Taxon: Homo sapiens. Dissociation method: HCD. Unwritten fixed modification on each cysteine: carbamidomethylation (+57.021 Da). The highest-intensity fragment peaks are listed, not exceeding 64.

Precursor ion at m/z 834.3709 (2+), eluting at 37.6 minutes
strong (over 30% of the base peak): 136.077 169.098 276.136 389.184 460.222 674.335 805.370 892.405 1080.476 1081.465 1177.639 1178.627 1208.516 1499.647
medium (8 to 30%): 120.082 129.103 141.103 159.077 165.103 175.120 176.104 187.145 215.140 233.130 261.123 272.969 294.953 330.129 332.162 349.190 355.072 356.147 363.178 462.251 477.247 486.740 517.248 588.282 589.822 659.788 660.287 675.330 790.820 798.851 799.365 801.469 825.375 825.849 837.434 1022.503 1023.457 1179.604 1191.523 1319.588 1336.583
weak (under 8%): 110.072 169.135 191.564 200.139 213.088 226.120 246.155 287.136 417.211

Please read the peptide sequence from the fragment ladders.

The precursor has m/z 834.3709 and charge 2+, which gives a neutral mass of 1666.727 Da.

From a start of water plus a proton (19.018), the y ions read from the C-terminal end:
y1 175.120: +156.102 = R
y3 363.178: +188.058 = a gap, perhaps G + M
y4 462.251: +99.073 = V
y6 674.335: +212.084 = a gap, perhaps D + P
y7 805.370: +131.035 = M
y8 892.405: +87.035 = S
y9 1023.457: +131.052 = M
y10 1080.476: +57.019 = G
y11 1208.516: +128.040 = Q
y12 1336.583: +128.067 = Q
y13 1499.647: +163.064 = Y
From the last y ion up to MH+: 168.09 = a gap, perhaps A + P

b ions read from the N-terminal end; the starting point is a proton (1.007):
b2 169.098: +168.091 = a gap, perhaps A + P
b3 332.162: +163.064 = Y
b4 460.222: +128.060 = Q
b5 588.282: +128.060 = Q

So far the sequence reads (168.091 Da)YQQGMSM(212.084 Da)V(188.058 Da)R, with masses in place of the unread parts.

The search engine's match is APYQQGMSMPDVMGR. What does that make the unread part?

- AP: calculated 168.090, observed 168.091
- PD: calculated 212.080, observed 212.084
- MG: calculated 188.062, observed 188.058
Peptide mass: 1666.727 Da (calculated).

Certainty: high, 99%
Matched peaks: 136.08 (imm Y), 141.10 (a2), 169.10 (b2), 175.12 (y1), 213.09 (internal PD), 233.13 (internal PY-28), 261.12 (internal PY), 332.16 (b3), 363.18 (y3), 389.18 (internal PYQ), 460.22 (b4), 462.25 (y4), 588.28 (b5), 659.79 (y12-18^2+), 660.29 (y12-17^2+), 674.34 (y6), 798.85 (y14^2+), 805.37 (y7), 825.38 (parent-18^2+), 825.85 (parent-17^2+), 892.41 (y8), 1023.46 (y9), 1080.48 (y10), 1208.52 (y11), 1336.58 (y12), 1499.65 (y13)